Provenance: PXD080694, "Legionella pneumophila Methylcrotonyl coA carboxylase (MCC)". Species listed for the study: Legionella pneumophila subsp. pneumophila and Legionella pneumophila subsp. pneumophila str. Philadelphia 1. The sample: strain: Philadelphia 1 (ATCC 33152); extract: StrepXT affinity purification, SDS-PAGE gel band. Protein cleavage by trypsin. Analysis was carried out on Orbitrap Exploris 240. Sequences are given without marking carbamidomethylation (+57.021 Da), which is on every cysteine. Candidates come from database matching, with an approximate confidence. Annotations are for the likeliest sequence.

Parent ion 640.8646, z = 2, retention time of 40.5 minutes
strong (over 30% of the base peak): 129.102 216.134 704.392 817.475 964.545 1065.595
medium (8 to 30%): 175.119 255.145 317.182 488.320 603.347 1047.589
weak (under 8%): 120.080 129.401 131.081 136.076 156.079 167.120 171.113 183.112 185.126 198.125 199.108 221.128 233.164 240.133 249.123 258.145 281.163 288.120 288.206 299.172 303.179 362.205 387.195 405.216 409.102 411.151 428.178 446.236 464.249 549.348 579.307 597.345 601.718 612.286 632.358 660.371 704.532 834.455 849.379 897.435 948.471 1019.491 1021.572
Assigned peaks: 175.119 y1; 288.206 y2; 488.320 y4; 603.347 y5; 704.392 y6; 817.475 y7; 964.545 y8; 1065.595 y9; 597.345 y10^2; 216.134 b2; 317.182 b3; 464.249 b4; 1047.589 y9-H2O; 198.125 b2-H2O; 199.108 b2-NH3; 299.172 b3-H2O; 446.236 b4-H2O; 660.371 b6-H2O; 632.358 precursor-NH3^2; 221.128 internal-TF-CO; 249.123 internal-TF; 362.205 internal-TFI; 120.080 Imm-F
What it could be:
* SKTFITDVTLR | almost certain
Modifications: none
Theoretical neutral mass: 1279.7136 Da
Source protein: Oxaloacetate decarboxylase alpha subunit (lpg0466, Q5ZYA6)
Residues: 8-18
Order not fixed by the main ion series: V8-T9